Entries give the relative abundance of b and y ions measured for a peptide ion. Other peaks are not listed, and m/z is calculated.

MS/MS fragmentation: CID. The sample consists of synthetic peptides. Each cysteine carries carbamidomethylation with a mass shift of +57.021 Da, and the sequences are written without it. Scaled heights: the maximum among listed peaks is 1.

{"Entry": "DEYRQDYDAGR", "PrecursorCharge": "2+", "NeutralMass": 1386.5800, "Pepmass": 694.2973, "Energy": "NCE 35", "mass": [232.140,245.077,291.138,303.178,346.654,348.651,404.167,408.140,412.680,418.204,485.699,543.212,564.241,572.263,578.731,581.268,607.241,636.784,696.295,807.327,824.353,970.390,980.454,1085.417,1143.518,1156.454,1213.476], "intensity": [0.01,0.01,0.01,0.62,0.01,0.01,0.01,0.01,0.01,0.02,0.01,0.01,0.08,1.00,0.01,0.41,0.01,0.72,0.01,0.44,0.09,0.11,0.01,0.62,0.01,0.03,0.03], "ann": ["y2","b2","y5 2+","y3","b5 2+","y6 2+","b6 2+","b3","y7 2+","y4","b7 2+","b8 2+","b4","y9 2+","b9 2+","y5","b10 2+","y10 2+","y6","b6","y7","b7","y8","b8","y9","b9","b10"]}

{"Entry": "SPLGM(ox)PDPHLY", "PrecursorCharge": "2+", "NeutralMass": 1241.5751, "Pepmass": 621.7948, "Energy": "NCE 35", "mass": [182.081,185.092,295.165,298.176,355.198,371.182,432.224,444.700,473.210,474.716,502.233,529.277,531.258,578.279,599.286,644.304,714.313,741.357,811.365,888.392,945.413,948.424,1058.498,1061.508,1155.550], "intensity": [0.05,0.01,0.03,0.03,0.02,0.01,0.02,0.01,0.02,0.20,0.16,1.00,0.28,0.05,0.05,0.01,0.97,0.16,0.01,0.02,0.07,0.07,0.02,0.14,0.01], "ann": ["y1","b2","y2","b3","b4","y6 2+","y3","y7 2+","y8 2+","b9 2+","b5","y4","b10 2+","y10 2+","b6","y5","b7","y6","b8","y7","y8","b9","y9","b10","y10"]}

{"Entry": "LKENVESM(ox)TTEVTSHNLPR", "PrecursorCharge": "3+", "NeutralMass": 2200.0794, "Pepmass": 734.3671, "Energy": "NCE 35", "mass": [242.186,243.140,250.153,272.172,318.682,357.195,362.198,371.229,385.256,400.711,412.722,462.257,474.229,485.272,499.299,524.753,575.276,577.302,584.340,627.826,636.358,639.798,689.332,701.343,713.383,723.390,739.856,744.859,800.415,809.380,824.437,858.915,915.936,923.506,947.450,965.465,980.457,1013.991,1044.505,1048.498,1052.548,1149.546,1153.596,1254.644,1278.588,1478.704,1565.736,1617.754], "intensity": [0.02,0.01,0.01,0.04,0.01,0.05,0.02,0.03,0.03,0.02,0.01,0.03,0.04,0.01,0.06,0.03,0.02,0.02,0.15,0.10,0.08,0.04,0.11,0.08,1.00,0.16,0.01,0.03,0.06,0.16,0.09,0.04,0.12,0.07,0.05,0.05,0.31,0.06,0.03,0.03,0.04,0.01,0.01,0.01,0.01,0.01,0.01,0.01], "ann": ["b2","b4 2+","y4 2+","y2","y5 2+","b6 2+","y6 2+","b3","y3","b7 2+","y7 2+","y8 2+","b8 2+","b4","y4","b9 2+","b10 2+","y10 2+","b5","y11 2+","y5","b11 2+","b12 2+","y12 2+","b6","y6","b13 2+","y13 2+","b7","y14 2+","y7","y15 2+","y16 2+","y8","b8","b17 2+","y17 2+","b18 2+","y18 2+","b9","y9","b10","y10","y11","b11","b13","b14","y14"]}

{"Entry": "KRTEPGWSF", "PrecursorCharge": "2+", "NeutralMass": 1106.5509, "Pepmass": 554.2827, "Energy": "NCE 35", "mass": [166.086,253.118,258.150,285.203,306.677,335.188,386.251,428.227,439.198,471.743,490.235,496.219,515.294,593.272,612.346,669.368,722.314,823.362,855.447,942.479,979.463], "intensity": [0.09,0.36,0.01,0.03,0.01,0.01,0.02,0.78,0.06,1.00,0.01,0.01,0.60,0.45,0.05,0.12,0.01,0.01,0.65,0.08,0.04], "ann": ["y1","y2","b4 2+","b2","b5 2+","b6 2+","b3","b7 2+","y3","b8 2+","y8 2+","y4","b4","y5","b5","b6","y6","y7","b7","b8","y8"]}

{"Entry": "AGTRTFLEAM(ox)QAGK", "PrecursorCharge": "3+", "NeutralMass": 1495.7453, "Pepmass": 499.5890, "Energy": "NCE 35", "mass": [147.113,193.611,202.119,204.134,230.114,244.135,275.171,275.636,311.155,317.669,374.211,375.676,386.215,403.230,432.218,438.732,474.251,547.769,550.265,556.276,611.798,621.302,634.327,634.331,647.316,675.827,684.851,713.361,747.415,750.345,863.429,876.457,947.495,1010.498,1094.530], "intensity": [0.04,0.01,0.02,0.20,0.01,0.05,0.15,0.15,0.25,0.10,0.36,0.18,0.38,0.22,0.26,0.64,0.36,0.16,0.51,0.03,0.15,1.00,0.39,0.39,0.55,0.26,0.21,0.16,0.34,0.67,0.08,0.14,0.03,0.01,0.01], "ann": ["y1","b4 2+","y4 2+","y2","b3","b5 2+","y3","y5 2+","y6 2+","b6 2+","b7 2+","y7 2+","b4","y4","y8 2+","b8 2+","b9 2+","b10 2+","y5","y10 2+","b11 2+","y6","y11 2+","b6","b12 2+","b13 2+","y12 2+","y13 2+","b7","y7","y8","b8","b9","y9","b10"]}

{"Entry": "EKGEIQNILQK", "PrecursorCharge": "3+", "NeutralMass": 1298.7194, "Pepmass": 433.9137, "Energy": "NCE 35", "mass": [147.113,158.087,194.631,251.173,258.145,275.171,279.150,308.195,315.166,343.179,372.224,388.255,400.201,444.209,456.743,493.287,501.340,513.285,521.798,557.293,577.314,585.846,615.382,685.352,743.441,799.394,1025.563], "intensity": [0.20,0.01,0.02,0.03,0.10,0.08,0.02,0.12,0.01,0.14,0.20,1.00,0.04,0.05,0.25,0.01,0.18,0.06,0.13,0.10,0.17,0.02,0.74,0.03,0.05,0.02,0.01], "ann": ["y1","b3 2+","y3 2+","y4 2+","b2","y2","b5 2+","y5 2+","b3","b6 2+","y6 2+","y3","b7 2+","b4","b8 2+","y8 2+","y4","b9 2+","y9 2+","b5","b10 2+","y10 2+","y5","b6","y6","b7","b9"]}

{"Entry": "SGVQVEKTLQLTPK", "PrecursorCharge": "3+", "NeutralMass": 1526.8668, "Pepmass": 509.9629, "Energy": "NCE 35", "mass": [145.061,147.113,173.110,244.129,244.166,345.213,350.224,364.701,372.188,400.747,415.224,458.297,464.795,471.256,471.766,529.316,535.796,578.850,586.356,592.338,600.299,642.862,642.880,691.388,692.414,699.440,720.925,728.394,800.488,829.441,928.583,942.525,1057.625,1070.584,1156.694,1183.668], "intensity": [0.01,0.01,0.01,0.18,0.18,0.08,0.01,0.02,0.09,0.04,0.07,0.15,0.06,0.13,0.14,0.26,0.07,0.49,0.37,0.05,0.08,1.00,1.00,0.04,0.14,0.06,0.06,0.02,0.03,0.07,0.01,0.02,0.01,0.01,0.01,0.01], "ann": ["b2","y1","y3 2+","b3","y2","y3","y6 2+","b7 2+","b4","y7 2+","b8 2+","y4","y8 2+","b5","b9 2+","y9 2+","b10 2+","y10 2+","y5","b11 2+","b6","b12 2+","y11 2+","b13 2+","y12 2+","y6","y13 2+","b7","y7","b8","y8","b9","y9","b10","y10","b11"]}

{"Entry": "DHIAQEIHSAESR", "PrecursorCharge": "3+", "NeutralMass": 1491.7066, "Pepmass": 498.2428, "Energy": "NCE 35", "mass": [175.119,196.100,219.111,253.093,262.151,275.135,283.140,343.664,347.661,366.177,391.194,400.206,404.203,437.214,462.231,464.728,472.733,516.249,528.757,549.263,551.767,564.276,565.273,616.289,620.818,686.322,689.347,694.315,799.406,807.400,928.448,944.458,1031.490,1056.507,1127.544], "intensity": [0.02,0.01,0.01,0.71,0.50,0.01,0.01,0.32,0.01,0.37,0.20,0.56,0.01,0.07,0.16,0.12,0.15,0.06,0.13,0.57,0.06,0.92,0.72,0.44,1.00,0.31,0.01,0.29,0.06,0.15,0.05,0.01,0.01,0.01,0.01], "ann": ["y1","y3 2+","b4 2+","b2","y2","y5 2+","b5 2+","y6 2+","b6 2+","b3","y3","y7 2+","b7 2+","b4","y4","y8 2+","b8 2+","b9 2+","y9 2+","y5","b10 2+","y10 2+","b5","b11 2+","y11 2+","y6","y12 2+","b6","y7","b7","y8","b8","b9","y9","y10"]}

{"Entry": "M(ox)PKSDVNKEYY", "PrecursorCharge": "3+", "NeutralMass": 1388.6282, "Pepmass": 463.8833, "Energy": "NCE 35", "mass": [182.081,187.099,245.095,288.128,337.663,345.145,358.666,373.190,394.684,408.200,460.222,474.187,509.230,523.253,573.277,575.249,602.282,604.784,621.804,674.318,716.325,788.361,815.393,916.456,930.420,1017.452,1045.498], "intensity": [0.42,0.01,0.02,0.07,0.23,0.07,0.10,0.04,0.09,0.07,0.01,0.01,0.01,0.09,0.09,0.14,0.12,1.00,0.16,0.09,0.37,0.03,0.01,0.01,0.01,0.01,0.01], "ann": ["y1","b3 2+","b2","b5 2+","b6 2+","y2","y5 2+","b3","b7 2+","y6 2+","b4","y3","y8 2+","b9 2+","y9 2+","b5","y4","b10 2+","y10 2+","b6","y5","b7","y6","b8","y7","y8","b9"]}

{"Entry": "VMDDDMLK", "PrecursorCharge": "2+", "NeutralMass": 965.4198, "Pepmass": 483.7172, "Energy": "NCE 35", "mass": [147.113,231.116,260.197,311.149,346.143,368.663,391.237,434.183,461.170,506.264,576.197,621.291,707.237,736.318,820.322,867.359], "intensity": [0.01,0.18,0.02,0.01,0.02,0.01,0.01,0.03,0.01,0.03,0.01,0.04,0.01,1.00,0.03,0.14], "ann": ["y1","b2","y2","y5 2+","b3","y6 2+","y3","y7 2+","b4","y4","b5","y5","b6","y6","b7","y7"]}

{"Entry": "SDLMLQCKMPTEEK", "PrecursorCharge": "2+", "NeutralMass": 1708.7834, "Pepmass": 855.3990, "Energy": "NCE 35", "mass": [276.155,316.150,405.198,447.191,506.246,511.736,554.253,560.275,575.765,602.780,603.298,632.307,653.304,688.333,697.827,734.339,754.370,782.346,848.364,862.434,976.459,1022.465,1107.500,1150.523,1204.552,1263.607,1305.600,1394.648,1434.643,1507.732,1563.685], "intensity": [0.05,0.13,0.03,0.08,0.04,0.02,0.01,0.12,0.02,0.02,0.77,0.18,0.01,0.07,0.19,0.38,1.00,0.03,0.02,0.06,0.09,0.42,0.55,0.26,0.01,0.22,0.04,0.03,0.15,0.01,0.07], "ann": ["y2","b3","y3","b4","y4","y8 2+","b9 2+","b5","y9 2+","b10 2+","y5","y10 2+","b11 2+","b6","y11 2+","y6","y12 2+","b13 2+","b7","y7","b8","y8","b9","y9","b10","y10","b11","y11","b12","y12","b13"]}

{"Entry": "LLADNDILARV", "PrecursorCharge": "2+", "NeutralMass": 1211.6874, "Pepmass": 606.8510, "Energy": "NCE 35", "mass": [227.175,274.187,286.200,298.213,345.224,400.735,413.239,458.248,458.309,493.767,527.282,548.311,550.309,571.393,642.309,686.420,755.393,800.462,868.477,915.489,939.515,986.527,1095.616,1099.611], "intensity": [0.20,0.16,0.01,0.06,0.24,0.01,0.07,0.38,0.38,0.15,0.04,0.68,0.12,0.16,0.09,0.10,0.10,0.16,0.09,0.26,0.10,1.00,0.01,0.02], "ann": ["b2","y2","y5 2+","b3","y3","y7 2+","b4","y8 2+","y4","y9 2+","b5","b10 2+","y10 2+","y5","b6","y6","b7","y7","b8","y8","b9","y9","b10","y10"]}